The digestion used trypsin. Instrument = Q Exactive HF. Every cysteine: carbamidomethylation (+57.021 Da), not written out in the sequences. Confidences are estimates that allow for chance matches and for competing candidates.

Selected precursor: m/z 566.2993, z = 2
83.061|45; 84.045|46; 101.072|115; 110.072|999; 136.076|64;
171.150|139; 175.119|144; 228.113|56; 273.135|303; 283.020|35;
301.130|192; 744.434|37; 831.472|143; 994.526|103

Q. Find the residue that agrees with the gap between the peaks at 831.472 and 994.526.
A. Subtraction gives 163.054, which matches the residue mass of tyrosine (Y) (163.063).

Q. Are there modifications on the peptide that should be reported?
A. None.

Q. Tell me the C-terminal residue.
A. Arginine [R].

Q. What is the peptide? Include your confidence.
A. HYSLQQTVR (almost certain)

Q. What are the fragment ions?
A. y1+ (175.119); y6+ (744.434); y7+ (831.472); y8+ (994.526); b2+ (301.130); a2+ (273.135); imm(Q-NH3) (84.045); imm(Q) (101.072); imm(H) (110.072); imm(Y) (136.076)

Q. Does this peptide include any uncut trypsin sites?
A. There are none.

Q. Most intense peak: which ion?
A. Peak m/z 110.072 -> imm(H): the immonium ion of histidine.